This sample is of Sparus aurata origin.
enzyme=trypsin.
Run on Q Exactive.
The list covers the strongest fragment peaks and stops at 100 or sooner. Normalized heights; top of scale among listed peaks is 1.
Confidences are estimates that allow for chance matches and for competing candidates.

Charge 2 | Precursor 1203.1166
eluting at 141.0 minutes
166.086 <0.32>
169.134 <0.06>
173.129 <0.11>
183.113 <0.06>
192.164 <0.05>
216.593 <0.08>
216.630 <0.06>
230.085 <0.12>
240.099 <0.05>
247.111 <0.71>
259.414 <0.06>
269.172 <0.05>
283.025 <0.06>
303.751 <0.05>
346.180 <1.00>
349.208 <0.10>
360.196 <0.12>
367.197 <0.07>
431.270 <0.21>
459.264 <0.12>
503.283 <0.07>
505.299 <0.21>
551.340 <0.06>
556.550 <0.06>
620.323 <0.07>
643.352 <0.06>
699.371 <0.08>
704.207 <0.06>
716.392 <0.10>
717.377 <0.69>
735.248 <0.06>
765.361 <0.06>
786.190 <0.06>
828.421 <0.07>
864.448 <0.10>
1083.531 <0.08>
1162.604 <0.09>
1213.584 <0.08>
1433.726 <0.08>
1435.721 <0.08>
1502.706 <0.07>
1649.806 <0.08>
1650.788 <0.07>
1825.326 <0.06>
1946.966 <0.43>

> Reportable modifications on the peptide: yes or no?
Yes. Mods: oxidation on M2 and deamidation on N18.

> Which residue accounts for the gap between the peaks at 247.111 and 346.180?
The gap amounts to 99.069; the matching residue is valine (V) at residue mass 99.068.

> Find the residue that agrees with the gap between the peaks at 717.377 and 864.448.
For a gap of 147.071, the match is phenylalanine (F), with residue mass 147.068.

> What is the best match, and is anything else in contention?
VM[+15.9949]VIPSLSEAEAANLFPN[+0.9840]GVTTK (prob. 0.99)

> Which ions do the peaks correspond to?
b2-CH4SO 183.113 | b2 247.111 | b3 346.180 | y3 349.208 | M[+15.9949]VI internal 360.196 | a4 431.270 | b4 459.264 | y5 505.299 | y6 620.323 | b6 643.352 | y7-H2O 699.371 | y7 717.377 | y8 864.448 | y11 1162.604 | y14 1433.726 | y16 1649.806 | y19 1946.966